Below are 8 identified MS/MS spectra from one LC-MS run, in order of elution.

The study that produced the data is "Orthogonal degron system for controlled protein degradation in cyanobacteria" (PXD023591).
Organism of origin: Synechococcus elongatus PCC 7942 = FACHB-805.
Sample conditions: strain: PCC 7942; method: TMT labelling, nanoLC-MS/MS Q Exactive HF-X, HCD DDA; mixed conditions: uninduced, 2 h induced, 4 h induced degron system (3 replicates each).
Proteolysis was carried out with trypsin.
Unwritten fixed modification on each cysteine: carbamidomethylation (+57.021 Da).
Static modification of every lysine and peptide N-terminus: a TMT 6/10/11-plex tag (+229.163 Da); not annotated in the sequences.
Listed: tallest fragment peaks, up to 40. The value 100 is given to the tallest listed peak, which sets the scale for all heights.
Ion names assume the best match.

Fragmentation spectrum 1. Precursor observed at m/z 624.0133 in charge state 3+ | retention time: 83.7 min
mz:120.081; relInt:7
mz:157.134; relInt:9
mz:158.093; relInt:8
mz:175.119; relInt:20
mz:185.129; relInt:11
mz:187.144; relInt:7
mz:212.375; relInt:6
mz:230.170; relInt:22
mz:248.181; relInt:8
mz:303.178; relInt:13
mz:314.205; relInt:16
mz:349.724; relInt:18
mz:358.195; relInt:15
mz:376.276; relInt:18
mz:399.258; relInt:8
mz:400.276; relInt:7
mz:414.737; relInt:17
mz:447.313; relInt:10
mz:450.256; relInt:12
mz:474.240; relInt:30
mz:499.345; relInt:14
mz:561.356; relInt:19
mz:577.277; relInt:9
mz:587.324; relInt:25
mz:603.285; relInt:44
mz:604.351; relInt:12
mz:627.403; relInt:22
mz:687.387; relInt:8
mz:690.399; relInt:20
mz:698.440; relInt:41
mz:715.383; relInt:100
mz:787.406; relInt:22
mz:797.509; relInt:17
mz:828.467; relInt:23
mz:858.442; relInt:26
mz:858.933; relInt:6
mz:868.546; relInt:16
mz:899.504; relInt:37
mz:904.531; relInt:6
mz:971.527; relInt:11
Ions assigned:
| m/z | ion |
|---|---|
| 157.134 | int(IA-CO) |
| 158.093 | y1-NH3 |
| 175.119 | y1 |
| 185.129 | int(IA) |
| 230.170 | cleaved tag |
| 303.178 | y3 |
| 474.240 | b2 |
| 587.324 | b3 |
| 603.285 | y6 |
| 687.387 | a4 |
| 715.383 | b4 |
| 787.406 | y8 |
| 828.467 | b5 |
| 858.442 | y9 |
| 899.504 | b6 |
| 971.527 | y10 |
Match: EDLQIAIAALGNEAGR
P(correct): 99%
Competing matches: none found
PTMs: only the fixed ones; Mass error: +1.2 ppm
Another precursor seems to contribute: GLVQAVAVTIENAK (3+), giving y1 376.276, b2 400.276, y2 447.313, b3 499.345, y3 561.356, b4 627.403, y4 690.399, b5 698.440, b6 797.509, b7 868.546, y6 904.531

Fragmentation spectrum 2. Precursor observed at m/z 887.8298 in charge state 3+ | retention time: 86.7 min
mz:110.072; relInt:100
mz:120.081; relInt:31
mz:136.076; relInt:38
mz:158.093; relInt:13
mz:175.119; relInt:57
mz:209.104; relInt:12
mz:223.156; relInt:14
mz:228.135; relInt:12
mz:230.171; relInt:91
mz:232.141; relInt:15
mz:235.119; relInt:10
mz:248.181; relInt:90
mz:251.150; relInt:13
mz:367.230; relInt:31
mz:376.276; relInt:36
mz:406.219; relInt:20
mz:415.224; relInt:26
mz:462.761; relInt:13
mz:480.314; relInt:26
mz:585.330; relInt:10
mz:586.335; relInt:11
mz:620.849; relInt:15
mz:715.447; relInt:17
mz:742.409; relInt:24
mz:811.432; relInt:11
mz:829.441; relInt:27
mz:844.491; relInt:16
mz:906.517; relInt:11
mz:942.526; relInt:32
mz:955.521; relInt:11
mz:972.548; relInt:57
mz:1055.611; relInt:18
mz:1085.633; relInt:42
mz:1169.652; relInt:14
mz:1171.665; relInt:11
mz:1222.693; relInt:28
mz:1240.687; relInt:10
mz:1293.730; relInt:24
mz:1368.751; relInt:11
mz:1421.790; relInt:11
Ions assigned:
| m/z | ion |
|---|---|
| 110.072 | immonium H |
| 120.081 | immonium F |
| 158.093 | y1-NH3 |
| 175.119 | y1 |
| 209.104 | int(AH) |
| 223.156 | int(HI-CO) |
| 228.135 | int(LN) |
| 230.171 | cleaved tag |
| 251.150 | int(HI) |
| 367.230 | b1 |
| 406.219 | b5-H2O++ |
| 415.224 | b5++ |
| 462.761 | b6-H2O++ |
| 480.314 | b2 |
| 585.330 | b8++ |
| 620.849 | b9++ |
| 715.447 | y6 |
| 742.409 | b4 |
| 811.432 | b5-H2O |
| 829.441 | b5 |
| 844.491 | y7 |
| 942.526 | b6 |
| 955.521 | y8-NH3 |
| 972.548 | y8 |
| 1055.611 | b7 |
| 1085.633 | y9 |
| 1169.652 | b8 |
| 1222.693 | y10 |
| 1240.687 | b9 |
| 1293.730 | y11 |
| 1368.751 | b10 |
| 1421.790 | y12 |
Match: HIFDSLLNAQAHIQESLNILR
P(correct): 99%
Competing matches: none found
PTMs: only the fixed ones; Mass error: +2.8 ppm; Taxon: Synechococcus elongatus

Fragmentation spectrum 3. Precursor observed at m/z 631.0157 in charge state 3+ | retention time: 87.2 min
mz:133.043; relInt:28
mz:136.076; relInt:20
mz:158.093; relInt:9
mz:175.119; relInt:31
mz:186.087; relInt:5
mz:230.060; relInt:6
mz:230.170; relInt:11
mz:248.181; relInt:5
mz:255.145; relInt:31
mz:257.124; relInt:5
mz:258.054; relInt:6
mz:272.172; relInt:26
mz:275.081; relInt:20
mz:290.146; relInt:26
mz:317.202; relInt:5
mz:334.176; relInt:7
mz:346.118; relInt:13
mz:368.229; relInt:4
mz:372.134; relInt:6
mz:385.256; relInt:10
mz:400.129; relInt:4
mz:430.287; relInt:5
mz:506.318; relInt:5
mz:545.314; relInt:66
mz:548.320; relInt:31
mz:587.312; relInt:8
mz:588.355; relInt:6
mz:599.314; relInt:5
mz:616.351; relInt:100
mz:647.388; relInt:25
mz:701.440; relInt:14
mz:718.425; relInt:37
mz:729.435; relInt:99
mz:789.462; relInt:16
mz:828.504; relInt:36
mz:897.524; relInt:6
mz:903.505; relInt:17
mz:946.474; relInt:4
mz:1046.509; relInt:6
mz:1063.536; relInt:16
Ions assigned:
| m/z | ion |
|---|---|
| 133.043 | immonium C(cam) |
| 136.076 | immonium Y |
| 158.093 | y1-NH3 |
| 175.119 | y1 |
| 186.087 | int(NA) |
| 230.170 | cleaved tag |
| 255.145 | y2-NH3 |
| 257.124 | int(NAA) |
| 272.172 | y2 |
| 275.081 | int(CN) |
| 317.202 | b1 |
| 334.176 | int(AVY) |
| 346.118 | int(CNA) |
| 368.229 | y3-NH3 |
| 385.256 | y3 |
| 430.287 | b2 |
| 545.314 | b3 |
| 548.320 | y4 |
| 588.355 | a4 |
| 616.351 | b4 |
| 647.388 | y5 |
| 701.440 | a5 |
| 718.425 | y6 |
| 729.435 | b5 |
| 789.462 | y7 |
| 828.504 | b6 |
| 903.505 | y8 |
| 1046.509 | y9-NH3 |
| 1063.536 | y9 |
Match: SLDALVCNAAVYLPR
P(correct): 99%
Competing matches: none found
PTMs: only the fixed ones; Mass error: +0.9 ppm

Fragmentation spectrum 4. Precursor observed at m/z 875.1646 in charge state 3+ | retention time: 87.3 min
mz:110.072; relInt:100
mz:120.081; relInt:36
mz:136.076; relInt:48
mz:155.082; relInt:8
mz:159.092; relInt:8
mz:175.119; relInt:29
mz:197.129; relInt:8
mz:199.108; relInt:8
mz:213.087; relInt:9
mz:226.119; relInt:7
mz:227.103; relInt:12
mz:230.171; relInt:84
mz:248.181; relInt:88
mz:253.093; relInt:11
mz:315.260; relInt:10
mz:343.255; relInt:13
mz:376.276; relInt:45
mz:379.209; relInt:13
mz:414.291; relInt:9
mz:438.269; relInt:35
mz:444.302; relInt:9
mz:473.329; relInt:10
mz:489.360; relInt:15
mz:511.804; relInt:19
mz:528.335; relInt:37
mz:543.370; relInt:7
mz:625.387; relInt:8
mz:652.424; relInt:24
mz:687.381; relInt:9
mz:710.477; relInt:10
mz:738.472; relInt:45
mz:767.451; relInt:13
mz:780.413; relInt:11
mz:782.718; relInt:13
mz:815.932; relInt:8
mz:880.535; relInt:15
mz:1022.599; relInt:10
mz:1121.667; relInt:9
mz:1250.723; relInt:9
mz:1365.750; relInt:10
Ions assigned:
| m/z | ion |
|---|---|
| 110.072 | immonium H |
| 120.081 | immonium F |
| 136.076 | immonium Y |
| 230.171 | cleaved tag |
| 253.093 | int(HD) |
| 315.260 | a1 |
| 343.255 | b1 |
| 376.276 | y1 |
| 414.291 | b2 |
| 438.269 | b6++ |
| 489.360 | y2 |
| 511.804 | b7++ |
| 528.335 | b3 |
| 625.387 | b4 |
| 652.424 | y3 |
| 687.381 | b10++ |
| 710.477 | a5 |
| 738.472 | b5 |
| 767.451 | y4 |
| 780.413 | b12++ |
| 815.932 | b13++ |
| 880.535 | y5 |
| 1022.599 | b7 |
| 1121.667 | b8 |
| 1250.723 | y9 |
| 1365.750 | y10 |
Match: IANPLHFVHDGEALLDYLK
P(correct): 99%
Competing matches: none found
PTMs: only the fixed ones; Mass error: +5.5 ppm; Taxon: Synechococcus elongatus

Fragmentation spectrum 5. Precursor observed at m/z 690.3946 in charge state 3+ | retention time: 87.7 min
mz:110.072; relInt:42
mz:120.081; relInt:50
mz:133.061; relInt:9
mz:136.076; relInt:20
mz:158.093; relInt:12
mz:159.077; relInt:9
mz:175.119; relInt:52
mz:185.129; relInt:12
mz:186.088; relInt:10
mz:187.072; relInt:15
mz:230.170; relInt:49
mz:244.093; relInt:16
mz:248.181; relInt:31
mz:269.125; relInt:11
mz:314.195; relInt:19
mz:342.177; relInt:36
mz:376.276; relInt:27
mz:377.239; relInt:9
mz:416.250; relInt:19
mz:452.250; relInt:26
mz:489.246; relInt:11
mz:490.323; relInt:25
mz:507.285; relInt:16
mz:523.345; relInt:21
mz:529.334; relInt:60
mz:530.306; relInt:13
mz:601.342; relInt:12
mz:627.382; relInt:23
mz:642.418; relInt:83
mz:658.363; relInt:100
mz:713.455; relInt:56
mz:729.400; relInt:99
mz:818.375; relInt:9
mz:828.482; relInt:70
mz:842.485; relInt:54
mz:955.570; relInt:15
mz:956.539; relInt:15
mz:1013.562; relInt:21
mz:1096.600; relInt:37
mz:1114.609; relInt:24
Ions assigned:
| m/z | ion |
|---|---|
| 158.093 | y1-NH3 |
| 159.077 | int(GT) |
| 175.119 | y1 |
| 185.129 | int(IA) |
| 186.088 | int(QG) |
| 187.072 | int(AD) |
| 230.170 | cleaved tag |
| 244.093 | int(DQ) |
| 416.250 | b1 |
| 529.334 | b2 |
| 530.306 | y5 |
| 601.342 | y6 |
| 642.418 | b3 |
| 658.363 | y7 |
| 713.455 | b4 |
| 729.400 | y8 |
| 828.482 | b5 |
| 842.485 | y9 |
| 955.570 | y10 |
| 956.539 | b6 |
| 1013.562 | b7 |
| 1096.600 | b8-H2O |
| 1114.609 | b8 |
Match: WLIADQGTLLAGAANAVR
P(correct): 99%
Competing matches: none found
PTMs: only the fixed ones; Mass error: -0.6 ppm

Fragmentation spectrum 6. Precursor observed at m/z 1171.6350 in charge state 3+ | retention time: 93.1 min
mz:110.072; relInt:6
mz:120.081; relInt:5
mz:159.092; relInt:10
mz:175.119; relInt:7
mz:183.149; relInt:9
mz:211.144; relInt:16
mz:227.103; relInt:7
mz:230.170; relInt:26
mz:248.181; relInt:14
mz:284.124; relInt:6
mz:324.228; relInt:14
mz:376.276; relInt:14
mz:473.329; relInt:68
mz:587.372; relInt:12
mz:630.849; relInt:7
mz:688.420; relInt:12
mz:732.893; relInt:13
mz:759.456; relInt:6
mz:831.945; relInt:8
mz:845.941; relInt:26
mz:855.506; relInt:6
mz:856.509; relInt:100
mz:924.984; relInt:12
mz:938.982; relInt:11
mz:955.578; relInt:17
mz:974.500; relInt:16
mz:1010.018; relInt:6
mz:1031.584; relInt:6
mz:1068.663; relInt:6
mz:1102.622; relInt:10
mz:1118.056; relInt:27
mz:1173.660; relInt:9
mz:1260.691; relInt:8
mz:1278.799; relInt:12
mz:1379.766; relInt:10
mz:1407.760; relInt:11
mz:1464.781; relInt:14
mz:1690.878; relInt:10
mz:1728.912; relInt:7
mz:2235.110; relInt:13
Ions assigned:
| m/z | ion |
|---|---|
| 120.081 | immonium F |
| 159.092 | immonium W |
| 183.149 | int(PL-CO) |
| 211.144 | int(PL) |
| 227.103 | int(PE) |
| 230.170 | cleaved tag |
| 284.124 | int(GPE) |
| 324.228 | int(PLL) |
| 376.276 | y1 |
| 473.329 | y2 |
| 587.372 | y3 |
| 630.849 | b10++ |
| 688.420 | y4 |
| 732.893 | b12++ |
| 759.456 | y5 |
| 845.941 | b14++ |
| 856.509 | y6 |
| 938.982 | b15++ |
| 955.578 | y7 |
| 974.500 | b16++ |
| 1010.018 | b17++ |
| 1031.584 | b7 |
| 1068.663 | y8 |
| 1102.622 | b8 |
| 1118.056 | b19++ |
| 1173.660 | b9 |
| 1260.691 | b10 |
| 1278.799 | y10 |
| 1379.766 | a11 |
| 1407.760 | b11 |
| 1464.781 | b12 |
| 1690.878 | b14 |
| 2235.110 | b19 |
Match: DRFQAALAASFGPEWAATDPLLVPATNPK
P(correct): 99%
Competing matches: none found
PTMs: only the fixed ones; Mass error: -1.1 ppm

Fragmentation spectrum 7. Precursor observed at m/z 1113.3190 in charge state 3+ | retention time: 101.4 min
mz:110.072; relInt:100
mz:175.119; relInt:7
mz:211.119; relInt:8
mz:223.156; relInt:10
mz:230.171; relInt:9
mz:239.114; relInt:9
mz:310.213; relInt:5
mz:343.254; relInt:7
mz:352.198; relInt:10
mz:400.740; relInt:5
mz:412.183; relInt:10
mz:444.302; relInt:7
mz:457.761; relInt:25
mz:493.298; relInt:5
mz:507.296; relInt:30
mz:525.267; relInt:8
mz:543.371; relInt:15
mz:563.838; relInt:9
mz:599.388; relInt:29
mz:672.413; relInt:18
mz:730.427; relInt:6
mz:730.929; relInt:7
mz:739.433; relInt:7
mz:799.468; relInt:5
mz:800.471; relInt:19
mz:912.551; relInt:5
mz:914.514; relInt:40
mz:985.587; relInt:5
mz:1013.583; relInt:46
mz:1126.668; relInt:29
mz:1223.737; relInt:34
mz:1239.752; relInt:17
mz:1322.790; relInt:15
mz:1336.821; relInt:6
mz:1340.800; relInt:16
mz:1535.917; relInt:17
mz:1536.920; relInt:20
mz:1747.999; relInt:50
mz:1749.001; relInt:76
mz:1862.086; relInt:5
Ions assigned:
| m/z | ion |
|---|---|
| 110.072 | immonium H |
| 175.119 | y1 |
| 211.119 | int(TH-CO) |
| 230.171 | cleaved tag |
| 239.114 | int(TH) |
| 343.254 | b1 |
| 352.198 | int(LTH) |
| 412.183 | int(PDAQ) |
| 444.302 | b2 |
| 525.267 | int(PDAQL) |
| 543.371 | b3 |
| 599.388 | y5 |
| 672.413 | b4 |
| 730.427 | b11-H2O++ |
| 730.929 | b11-H2O++ iso1 |
| 739.433 | b11++ |
| 799.468 | y7 |
| 800.471 | b5 |
| 912.551 | y8 |
| 914.514 | b6 |
| 985.587 | a7 |
| 1013.583 | b7 |
| 1126.668 | b8 |
| 1223.737 | y11 |
| 1239.752 | b9 |
| 1322.790 | b10-H2O |
| 1336.821 | y12 |
| 1340.800 | b10 |
| 1535.917 | y14 |
| 1536.920 | y14 iso1 |
| 1747.999 | y16 |
| 1749.001 | y16 iso1 |
Match: LTVEQNVILTHIPDAQLPTLLAEPLLTR
P(correct): 95%
Competing matches: none found
PTMs: only the fixed ones; Mass error: +3.8 ppm; Taxon: Synechococcus elongatus

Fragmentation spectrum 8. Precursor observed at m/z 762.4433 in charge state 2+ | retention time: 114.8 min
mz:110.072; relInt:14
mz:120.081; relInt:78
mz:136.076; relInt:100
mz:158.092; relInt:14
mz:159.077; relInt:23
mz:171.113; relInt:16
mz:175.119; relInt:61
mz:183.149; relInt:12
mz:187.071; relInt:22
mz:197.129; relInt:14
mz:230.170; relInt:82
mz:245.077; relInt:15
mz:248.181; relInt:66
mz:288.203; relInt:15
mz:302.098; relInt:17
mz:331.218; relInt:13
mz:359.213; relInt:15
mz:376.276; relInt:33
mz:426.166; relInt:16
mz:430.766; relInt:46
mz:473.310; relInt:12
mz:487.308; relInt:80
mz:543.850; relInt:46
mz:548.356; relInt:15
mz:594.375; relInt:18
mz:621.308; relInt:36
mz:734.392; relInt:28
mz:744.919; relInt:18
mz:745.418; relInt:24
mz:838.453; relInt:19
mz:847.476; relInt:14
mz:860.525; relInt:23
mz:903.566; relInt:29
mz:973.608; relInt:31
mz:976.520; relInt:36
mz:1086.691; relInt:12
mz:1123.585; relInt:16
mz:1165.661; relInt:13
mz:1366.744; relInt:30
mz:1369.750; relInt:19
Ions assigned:
| m/z | ion |
|---|---|
| 120.081 | immonium F |
| 158.092 | y1-NH3 |
| 175.119 | y1 |
| 230.170 | cleaved tag |
| 288.203 | y2 |
| 331.218 | a1 |
| 359.213 | b1 |
| 548.356 | y4 |
| 621.308 | b3 |
| 734.392 | b4 |
| 847.476 | b5 |
| 903.566 | y7 |
| 976.520 | b6 |
| 1123.585 | b7 |
| 1165.661 | y9 |
Match: EFDLLEFLLR
P(correct): 99%
Competing matches: none found
PTMs: only the fixed ones; Mass error: +8.0 ppm; Taxon: Synechococcus elongatus